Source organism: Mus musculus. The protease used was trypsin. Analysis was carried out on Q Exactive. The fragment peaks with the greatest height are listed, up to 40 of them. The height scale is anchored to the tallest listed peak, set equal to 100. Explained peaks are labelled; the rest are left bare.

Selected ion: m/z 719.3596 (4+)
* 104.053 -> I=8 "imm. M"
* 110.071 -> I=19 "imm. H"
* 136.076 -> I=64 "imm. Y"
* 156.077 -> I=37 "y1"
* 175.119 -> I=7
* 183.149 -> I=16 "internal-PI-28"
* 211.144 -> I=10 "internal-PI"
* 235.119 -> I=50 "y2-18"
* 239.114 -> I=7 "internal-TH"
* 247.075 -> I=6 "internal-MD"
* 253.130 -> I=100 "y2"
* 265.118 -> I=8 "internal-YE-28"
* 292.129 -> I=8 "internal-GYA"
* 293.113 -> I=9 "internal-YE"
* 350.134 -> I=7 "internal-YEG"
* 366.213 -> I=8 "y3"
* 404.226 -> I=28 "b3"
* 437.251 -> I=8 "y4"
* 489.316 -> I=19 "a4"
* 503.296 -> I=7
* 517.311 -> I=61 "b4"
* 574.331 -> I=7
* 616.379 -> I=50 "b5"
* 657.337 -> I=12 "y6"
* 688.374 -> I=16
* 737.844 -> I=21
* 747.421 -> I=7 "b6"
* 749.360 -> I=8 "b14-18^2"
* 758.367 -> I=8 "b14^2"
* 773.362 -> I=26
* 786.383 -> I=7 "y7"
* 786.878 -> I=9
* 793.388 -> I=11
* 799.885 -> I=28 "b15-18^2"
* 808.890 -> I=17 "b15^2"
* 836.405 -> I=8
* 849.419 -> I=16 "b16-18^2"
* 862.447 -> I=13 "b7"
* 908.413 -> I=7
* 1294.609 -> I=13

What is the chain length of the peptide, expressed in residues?
Number of residues: 26.

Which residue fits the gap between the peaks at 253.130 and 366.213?
Subtraction gives 113.083, which matches the residue mass of leucine or isoleucine (L/I) (113.084).

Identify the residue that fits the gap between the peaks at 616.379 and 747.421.
A residue mass of 131.040, that of methionine (M), matches the observed gap of 131.042.

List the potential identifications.
(+144.10)-TTGIVMDSGDGVTHTVPIYEGYALPH
Estimated confidence: 99%

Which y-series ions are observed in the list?
y1, y2, y3, y4, y6 and y7.

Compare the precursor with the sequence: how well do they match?
m/z (calc) = 719.3580; error = +2.3 ppm.

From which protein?
Actin, cytoplasmic 2 (Actg1, P63260), residues 148 to 173 (other genes whose proteins hold it: 2).

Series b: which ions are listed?
b3, b4, b5, b6, b7, b14 and b15.